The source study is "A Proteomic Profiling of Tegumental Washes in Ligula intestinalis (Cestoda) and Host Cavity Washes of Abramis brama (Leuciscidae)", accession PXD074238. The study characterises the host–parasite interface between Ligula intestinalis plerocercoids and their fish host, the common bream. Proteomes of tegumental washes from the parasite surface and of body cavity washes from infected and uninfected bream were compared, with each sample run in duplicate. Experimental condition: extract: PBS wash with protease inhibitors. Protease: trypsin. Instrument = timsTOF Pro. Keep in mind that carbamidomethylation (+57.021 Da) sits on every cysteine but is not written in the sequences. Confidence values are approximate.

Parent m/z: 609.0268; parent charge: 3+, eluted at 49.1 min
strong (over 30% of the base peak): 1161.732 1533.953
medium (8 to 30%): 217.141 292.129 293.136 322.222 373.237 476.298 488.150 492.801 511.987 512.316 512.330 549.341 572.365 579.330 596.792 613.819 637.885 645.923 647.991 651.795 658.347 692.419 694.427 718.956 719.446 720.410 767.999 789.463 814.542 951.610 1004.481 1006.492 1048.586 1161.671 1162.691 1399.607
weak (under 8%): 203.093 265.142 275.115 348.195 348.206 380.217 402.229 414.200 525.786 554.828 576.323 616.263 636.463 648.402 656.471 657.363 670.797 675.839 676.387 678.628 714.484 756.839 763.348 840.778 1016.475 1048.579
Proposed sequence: YQPFKPLHTGGIIILK [fairly high]
Monoisotopic mass: 1824.0662 Da | Precursor mass error: -4.2 ppm | Share of listed intensity explained: 32% | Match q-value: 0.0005 | Order not shown by the fragments: Y1-Q2, F4-K5, P6-L7, T9-G10, I12-K16
What each peak is: y(6) at 656.471, y(8) at 814.542, y(9) at 951.610, y(9)++ at 476.298, y(11) at 1161.732, y(13)++ at 718.956, y(14) at 1533.953, y(14)+++ at 511.987, b(2) at 292.129, b(11)++ at 613.819, y(11)-H2O++ at 572.365, int. PLH at 348.206